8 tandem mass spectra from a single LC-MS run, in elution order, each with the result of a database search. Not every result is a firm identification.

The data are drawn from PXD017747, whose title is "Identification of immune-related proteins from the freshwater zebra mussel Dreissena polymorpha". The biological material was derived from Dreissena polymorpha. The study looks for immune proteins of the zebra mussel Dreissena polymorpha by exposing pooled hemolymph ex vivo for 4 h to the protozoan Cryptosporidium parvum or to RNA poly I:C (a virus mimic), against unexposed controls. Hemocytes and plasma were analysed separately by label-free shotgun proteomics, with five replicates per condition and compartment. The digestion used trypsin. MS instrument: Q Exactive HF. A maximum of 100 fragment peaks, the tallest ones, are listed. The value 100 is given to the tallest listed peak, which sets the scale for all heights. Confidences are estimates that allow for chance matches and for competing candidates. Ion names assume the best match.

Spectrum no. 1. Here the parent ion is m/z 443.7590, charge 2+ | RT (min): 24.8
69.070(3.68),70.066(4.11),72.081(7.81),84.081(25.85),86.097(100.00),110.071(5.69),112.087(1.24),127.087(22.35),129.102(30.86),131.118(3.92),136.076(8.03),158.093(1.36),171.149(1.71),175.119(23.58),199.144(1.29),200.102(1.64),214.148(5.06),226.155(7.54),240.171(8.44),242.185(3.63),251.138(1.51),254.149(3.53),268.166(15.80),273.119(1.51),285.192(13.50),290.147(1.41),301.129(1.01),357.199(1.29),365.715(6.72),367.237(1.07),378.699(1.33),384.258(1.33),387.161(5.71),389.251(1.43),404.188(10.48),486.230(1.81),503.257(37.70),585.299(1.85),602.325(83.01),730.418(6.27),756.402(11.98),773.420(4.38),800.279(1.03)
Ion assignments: y1 175.12, y2 290.15, y3 404.19, y4 503.26, y5 602.33, y6 773.42, b2 285.19, b3 384.26, y1-NH3 158.09, y2-NH3 273.12, y3-NH3 387.16, y4-NH3 486.23, y5-NH3 585.30, y6-NH3 756.40, y6-NH3++ 378.70, b2-NH3 268.17, b3-NH3 367.24, int VV-CO 171.15, int VV 199.14, imm V 72.08, imm L/I 86.10, imm R-NH3 112.09
Possible peptides:
- IK(carb)VVNDR, 70%
- (carb)-IKVVNDR, 20%
The fragments leave the site open.
From protein: Apple domain-containing protein (DPMN_062230, A0A9D4C9F4); Measured neutral mass: 885.503 Da

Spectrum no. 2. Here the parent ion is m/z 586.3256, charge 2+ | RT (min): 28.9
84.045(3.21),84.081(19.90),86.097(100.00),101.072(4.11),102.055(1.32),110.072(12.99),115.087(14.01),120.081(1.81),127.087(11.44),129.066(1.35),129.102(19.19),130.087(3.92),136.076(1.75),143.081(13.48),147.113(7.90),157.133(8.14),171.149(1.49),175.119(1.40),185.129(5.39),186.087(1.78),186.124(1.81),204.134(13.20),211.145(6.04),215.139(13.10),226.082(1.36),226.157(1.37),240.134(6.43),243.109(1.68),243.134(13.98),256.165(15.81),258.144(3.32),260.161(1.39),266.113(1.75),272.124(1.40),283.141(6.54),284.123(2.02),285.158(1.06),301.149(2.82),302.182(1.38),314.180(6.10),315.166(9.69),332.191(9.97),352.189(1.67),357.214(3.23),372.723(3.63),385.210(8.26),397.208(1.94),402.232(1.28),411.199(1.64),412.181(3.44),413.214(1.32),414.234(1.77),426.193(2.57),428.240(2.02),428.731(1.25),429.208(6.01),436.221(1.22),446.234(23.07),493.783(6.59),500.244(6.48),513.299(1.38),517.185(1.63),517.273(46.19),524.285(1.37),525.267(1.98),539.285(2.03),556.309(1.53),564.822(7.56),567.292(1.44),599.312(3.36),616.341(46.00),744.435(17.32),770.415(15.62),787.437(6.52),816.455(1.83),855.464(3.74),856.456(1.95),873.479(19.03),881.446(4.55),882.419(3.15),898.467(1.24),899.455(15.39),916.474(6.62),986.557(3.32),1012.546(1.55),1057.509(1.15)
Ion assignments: no ion series assigned
Possible peptides: unidentified
Measured neutral mass: 1170.637 Da

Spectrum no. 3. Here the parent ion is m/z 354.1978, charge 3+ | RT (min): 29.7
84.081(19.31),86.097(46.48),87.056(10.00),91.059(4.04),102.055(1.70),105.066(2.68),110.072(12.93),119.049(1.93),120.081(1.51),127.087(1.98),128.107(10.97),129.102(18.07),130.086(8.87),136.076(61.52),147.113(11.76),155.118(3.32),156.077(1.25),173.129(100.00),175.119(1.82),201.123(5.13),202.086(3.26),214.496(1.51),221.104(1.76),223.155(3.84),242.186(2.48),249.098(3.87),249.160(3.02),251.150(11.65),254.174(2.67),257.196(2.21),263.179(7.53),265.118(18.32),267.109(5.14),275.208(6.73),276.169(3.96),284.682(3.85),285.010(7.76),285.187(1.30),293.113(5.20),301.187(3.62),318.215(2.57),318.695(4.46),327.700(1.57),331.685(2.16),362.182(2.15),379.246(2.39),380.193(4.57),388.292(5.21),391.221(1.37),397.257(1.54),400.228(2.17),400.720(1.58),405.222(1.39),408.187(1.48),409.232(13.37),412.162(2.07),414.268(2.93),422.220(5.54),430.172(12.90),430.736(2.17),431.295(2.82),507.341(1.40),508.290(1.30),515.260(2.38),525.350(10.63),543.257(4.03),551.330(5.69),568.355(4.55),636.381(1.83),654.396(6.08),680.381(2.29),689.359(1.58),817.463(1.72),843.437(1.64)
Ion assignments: no ion series assigned
Possible peptides: unknown
Measured neutral mass: 1059.572 Da

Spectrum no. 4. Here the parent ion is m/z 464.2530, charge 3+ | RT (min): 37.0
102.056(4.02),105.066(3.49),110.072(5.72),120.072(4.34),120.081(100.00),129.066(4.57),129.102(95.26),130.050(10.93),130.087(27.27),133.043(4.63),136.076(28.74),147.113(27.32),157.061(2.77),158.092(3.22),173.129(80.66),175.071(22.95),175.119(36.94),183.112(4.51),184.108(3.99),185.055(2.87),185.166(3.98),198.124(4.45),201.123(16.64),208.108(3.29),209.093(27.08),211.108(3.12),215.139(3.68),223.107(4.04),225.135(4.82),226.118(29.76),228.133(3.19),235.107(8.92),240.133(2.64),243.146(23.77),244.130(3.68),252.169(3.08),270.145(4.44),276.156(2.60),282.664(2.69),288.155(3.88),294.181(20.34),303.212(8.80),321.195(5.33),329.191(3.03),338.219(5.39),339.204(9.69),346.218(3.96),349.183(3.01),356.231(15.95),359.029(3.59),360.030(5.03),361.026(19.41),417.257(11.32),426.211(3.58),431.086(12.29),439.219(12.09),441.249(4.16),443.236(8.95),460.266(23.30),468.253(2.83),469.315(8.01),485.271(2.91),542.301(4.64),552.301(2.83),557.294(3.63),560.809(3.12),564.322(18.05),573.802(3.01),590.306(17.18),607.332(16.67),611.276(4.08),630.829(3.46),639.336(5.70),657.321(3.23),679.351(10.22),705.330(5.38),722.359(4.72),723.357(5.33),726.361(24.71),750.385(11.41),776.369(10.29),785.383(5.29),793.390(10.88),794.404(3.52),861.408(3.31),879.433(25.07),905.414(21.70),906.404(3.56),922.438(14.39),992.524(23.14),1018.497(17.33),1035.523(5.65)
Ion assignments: y1 175.12, y2 346.22, y3 460.27, y4 607.33, y5 722.36, y6 793.39, y7 922.44, y8 1035.52, y10++ 639.34, b2 228.13, b3 356.23, b4 469.32, y1-NH3 158.09, y2-NH3 329.19, y3-NH3 443.24, y4-NH3 590.31, y5-NH3 705.33, y6-NH3 776.37, y7-NH3 905.41, y8-NH3 1018.50, y9-NH3++ 573.80, y10-NH3++ 630.83, b2-NH3 211.11, b3-H2O 338.22, b3-NH3 339.20, int NKLE 485.27, imm E 102.06, imm F 120.08
Possible peptides:
- INKLEADFNK(carb)R, 90%
Mods: carbamylation on K10; Chemical formula: C60H99N19O19; Precursor error: +0.5 ppm; Matched intensity: 33%; From protein: C-type lectin domain-containing protein (DPMN_100975, A0A9D4LGP6); Measured neutral mass: 1389.737 Da

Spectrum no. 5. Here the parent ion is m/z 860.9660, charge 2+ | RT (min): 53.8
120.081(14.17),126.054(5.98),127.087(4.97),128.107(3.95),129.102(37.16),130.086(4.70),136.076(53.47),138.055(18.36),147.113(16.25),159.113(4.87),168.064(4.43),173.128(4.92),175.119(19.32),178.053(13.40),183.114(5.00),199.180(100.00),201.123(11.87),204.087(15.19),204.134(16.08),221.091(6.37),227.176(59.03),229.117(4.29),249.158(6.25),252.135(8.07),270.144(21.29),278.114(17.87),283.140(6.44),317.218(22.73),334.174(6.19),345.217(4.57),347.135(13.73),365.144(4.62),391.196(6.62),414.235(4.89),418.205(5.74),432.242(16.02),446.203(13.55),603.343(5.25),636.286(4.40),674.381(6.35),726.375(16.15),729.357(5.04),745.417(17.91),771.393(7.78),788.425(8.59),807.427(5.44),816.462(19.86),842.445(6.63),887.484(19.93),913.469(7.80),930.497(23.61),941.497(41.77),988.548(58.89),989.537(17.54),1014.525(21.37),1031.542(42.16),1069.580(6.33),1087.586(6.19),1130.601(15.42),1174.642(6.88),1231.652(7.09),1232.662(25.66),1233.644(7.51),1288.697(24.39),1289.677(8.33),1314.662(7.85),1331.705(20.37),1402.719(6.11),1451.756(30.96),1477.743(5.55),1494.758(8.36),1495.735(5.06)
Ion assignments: y1 147.11, y2 204.13, y3 317.22, y4 432.24, y5 603.34, y6 674.38, y7 788.43, y9 930.50, y10 1031.54, y11 1130.60, y14 1331.71, y15 1494.76, b2 227.18, b13 1289.68, y1-H2O 129.10, y1-NH3 130.09, y4-H2O 414.24, y7-NH3 771.39, y8-NH3 842.45, y9-NH3 913.47, y10-NH3 1014.53, y14-NH3 1314.66, y15-NH3 1477.74, a2 199.18, int VT-CO 173.13, int VT-H2O 183.11, int VT 201.12, int YG 221.09, int DL 229.12, int YGG 278.11, int IYG 334.17, int YGGS 365.14, int IYGG 391.20, imm Y 136.08
Possible peptides:
- IIYGGSVTAANAK(carb)DLGK, 90%
Mods: carbamylation on K13; Chemical formula: C75H125N21O25; Precursor error: +1.1 ppm; Matched intensity: 53%; From protein: Triosephosphate isomerase (DPMN_130330, A0A9D4H4Y6); Measured neutral mass: 1719.917 Da

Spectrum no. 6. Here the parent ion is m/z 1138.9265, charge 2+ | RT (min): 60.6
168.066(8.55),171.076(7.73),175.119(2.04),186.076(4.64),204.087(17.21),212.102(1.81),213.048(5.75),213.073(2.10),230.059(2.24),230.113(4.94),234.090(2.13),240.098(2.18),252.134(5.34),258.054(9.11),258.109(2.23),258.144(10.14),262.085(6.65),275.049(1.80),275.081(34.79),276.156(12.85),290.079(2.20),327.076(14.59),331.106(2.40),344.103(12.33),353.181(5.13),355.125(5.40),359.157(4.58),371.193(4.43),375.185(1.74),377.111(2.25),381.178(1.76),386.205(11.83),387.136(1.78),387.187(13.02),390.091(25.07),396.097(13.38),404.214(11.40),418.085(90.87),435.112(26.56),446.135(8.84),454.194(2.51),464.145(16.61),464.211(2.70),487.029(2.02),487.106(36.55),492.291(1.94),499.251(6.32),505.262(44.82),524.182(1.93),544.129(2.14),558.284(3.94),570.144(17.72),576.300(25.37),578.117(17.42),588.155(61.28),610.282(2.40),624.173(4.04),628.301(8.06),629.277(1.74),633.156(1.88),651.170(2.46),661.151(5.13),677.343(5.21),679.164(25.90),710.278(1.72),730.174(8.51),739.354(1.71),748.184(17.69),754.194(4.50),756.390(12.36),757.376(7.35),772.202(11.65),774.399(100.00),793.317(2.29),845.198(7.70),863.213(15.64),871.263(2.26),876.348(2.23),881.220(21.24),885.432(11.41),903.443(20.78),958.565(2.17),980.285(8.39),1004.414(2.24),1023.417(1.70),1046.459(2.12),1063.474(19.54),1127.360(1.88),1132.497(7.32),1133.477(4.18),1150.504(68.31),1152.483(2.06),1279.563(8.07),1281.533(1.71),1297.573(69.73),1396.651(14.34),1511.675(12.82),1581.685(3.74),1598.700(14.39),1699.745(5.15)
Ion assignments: y2 276.16, y3 404.21, y4 505.26, y5 576.30, y6 677.34, y7 774.40, y8 903.44, y9 1063.47, y10 1150.50, y11 1297.57, y12 1396.65, y13 1511.68, y14 1598.70, y15 1699.75, b3 258.05, b4 418.09, b5 578.12, b6 679.16, b8 881.22, b9 980.29, b10 1127.36, y2-H2O 258.14, y3-H2O 386.21, y3-NH3 387.19, y5-H2O 558.28, y7-H2O 756.39, y7-NH3 757.38, y8-H2O 885.43, y10-H2O 1132.50, y10-NH3 1133.48, y11-H2O 1279.56, y14-NH3 1581.69, b6-H2O 661.15, b7-H2O 748.18, b8-H2O 863.21, a3 230.06, a4 390.09, a6 651.17, int TQ-H2O 212.10, int TQ 230.11, int C(cam)T-CO 234.09, int QE-H2O 240.10, int QE 258.11, int C(cam)T 262.09, int GGC(cam) 275.08, int C(cam)E 290.08, int TQE 359.16, int PTAT 371.19, int SC(cam)E 377.11, int C(cam)EP 387.14, int GGC(cam)C(cam) 435.11, int C(cam)TSD 464.15, int PTATQ 499.25, int FSC(cam)E 524.18
Possible peptides:
- C(pyrocam)GGC(cam)C(cam)TSDVFSC(cam)EPTATQEK, 70%
Measured neutral mass: 2275.838 Da

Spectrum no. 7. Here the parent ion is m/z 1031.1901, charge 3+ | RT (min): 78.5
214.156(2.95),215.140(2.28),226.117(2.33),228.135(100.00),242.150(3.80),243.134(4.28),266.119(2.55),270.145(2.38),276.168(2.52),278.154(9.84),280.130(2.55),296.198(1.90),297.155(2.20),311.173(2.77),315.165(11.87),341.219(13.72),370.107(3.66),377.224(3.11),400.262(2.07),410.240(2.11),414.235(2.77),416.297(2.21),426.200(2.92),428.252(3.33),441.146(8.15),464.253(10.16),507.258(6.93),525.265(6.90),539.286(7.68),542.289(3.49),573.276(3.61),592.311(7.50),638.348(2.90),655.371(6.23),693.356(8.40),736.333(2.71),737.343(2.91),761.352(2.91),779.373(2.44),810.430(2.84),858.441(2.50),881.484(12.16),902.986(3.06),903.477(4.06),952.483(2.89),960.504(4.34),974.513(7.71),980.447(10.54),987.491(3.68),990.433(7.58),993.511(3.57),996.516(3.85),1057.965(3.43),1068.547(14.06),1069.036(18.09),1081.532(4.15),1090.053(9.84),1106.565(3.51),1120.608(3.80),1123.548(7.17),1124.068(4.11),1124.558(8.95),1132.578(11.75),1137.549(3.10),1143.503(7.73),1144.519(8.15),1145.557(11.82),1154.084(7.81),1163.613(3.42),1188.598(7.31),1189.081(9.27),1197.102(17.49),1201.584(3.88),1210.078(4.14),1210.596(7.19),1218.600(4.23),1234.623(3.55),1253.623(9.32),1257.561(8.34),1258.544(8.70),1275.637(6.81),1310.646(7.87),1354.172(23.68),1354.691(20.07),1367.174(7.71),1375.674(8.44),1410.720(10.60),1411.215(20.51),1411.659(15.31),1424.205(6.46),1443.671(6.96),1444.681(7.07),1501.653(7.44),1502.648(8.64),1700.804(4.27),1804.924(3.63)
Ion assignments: y8 993.51, y10 1163.61, y16++ 902.99, y17++ 960.50, y20++ 1090.05, y21++ 1154.08, y22++ 1218.60, b2 228.14, b3 341.22, b4 428.25, y11-NH3 1275.64, y18-NH3++ 987.49, y20-NH3++ 1081.53, y21-NH3++ 1145.56, y22-NH3++ 1210.08, y25-H2O++ 1367.17, y26-NH3++ 1424.21, b4-H2O 410.24, b5-H2O 525.27, b6-H2O 638.35, b9-H2O 952.48, int QSV-H2O 297.16, int QSV 315.17
Possible peptides:
- VQISDLEQGMADSVGRIEGLE(me)KNQSVM(ox)K, 15%
- VQISDLEQGMADSVGRIEGLEK(me)NQSVM(ox)K, 15%
The fragments leave the site open.
Measured neutral mass: 3090.548 Da

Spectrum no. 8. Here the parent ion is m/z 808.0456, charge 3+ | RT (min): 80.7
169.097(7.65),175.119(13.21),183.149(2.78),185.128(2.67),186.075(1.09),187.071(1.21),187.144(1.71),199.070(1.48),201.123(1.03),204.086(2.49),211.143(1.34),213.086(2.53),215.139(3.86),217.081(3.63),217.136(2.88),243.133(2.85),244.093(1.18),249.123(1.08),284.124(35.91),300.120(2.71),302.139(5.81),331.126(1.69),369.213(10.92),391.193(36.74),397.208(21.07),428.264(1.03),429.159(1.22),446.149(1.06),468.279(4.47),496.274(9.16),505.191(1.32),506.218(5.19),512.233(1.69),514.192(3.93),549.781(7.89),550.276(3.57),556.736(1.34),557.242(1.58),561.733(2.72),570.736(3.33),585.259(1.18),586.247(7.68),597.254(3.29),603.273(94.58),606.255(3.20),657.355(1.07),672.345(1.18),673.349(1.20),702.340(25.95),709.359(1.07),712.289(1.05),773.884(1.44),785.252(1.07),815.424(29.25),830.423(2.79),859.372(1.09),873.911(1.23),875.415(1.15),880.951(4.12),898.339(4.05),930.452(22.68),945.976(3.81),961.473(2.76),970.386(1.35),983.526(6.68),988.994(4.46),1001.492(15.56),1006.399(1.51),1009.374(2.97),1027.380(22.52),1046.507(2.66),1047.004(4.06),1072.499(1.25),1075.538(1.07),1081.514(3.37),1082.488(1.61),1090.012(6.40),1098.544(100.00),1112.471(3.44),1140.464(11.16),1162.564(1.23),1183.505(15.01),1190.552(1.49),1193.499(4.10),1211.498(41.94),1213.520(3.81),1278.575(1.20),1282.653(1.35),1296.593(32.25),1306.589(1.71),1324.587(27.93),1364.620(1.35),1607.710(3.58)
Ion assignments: y1 175.12, y3 391.19, y4 506.22, y5 603.27, y5++ 302.14, y6 702.34, y7 815.42, y8 930.45, y9 1001.49, y10 1098.54, y10++ 549.78, y12 1282.65, y14++ 773.88, y15++ 830.42, y16++ 880.95, y18++ 988.99, y19++ 1046.51, y20++ 1090.01, b3 244.09, b4 331.13, b5 446.15, b10 1027.38, b11 1140.46, b12 1211.50, b13 1324.59, b16 1607.71, y5-H2O 585.26, y5-NH3 586.25, y10-NH3 1081.51, b10-H2O 1009.37, b12-H2O 1193.50, b13-H2O 1306.59, a11 1112.47, a12 1183.51, a13 1296.59, int PA 169.10, int LP-CO 183.15, int LA 185.13, int GE 187.07, int TI-CO 187.14, int ES-H2O 199.07, int LP 211.14, int PD 213.09, int TI 215.14, int ES 217.08, int PAD 284.12, int PDS 300.12, int LPAD 397.21, int PDSE 429.16, int PADLV 496.27, y19++ 13C 1047.00
Possible peptides:
- GGESDSETIELALPADLVPDSER with a sodium ion in place of a proton (+21.982 Da); the site is not settled, 90%
From protein: Uncharacterized protein (DPMN_108189, A0A9D4QKP6); Measured neutral mass: 2421.115 Da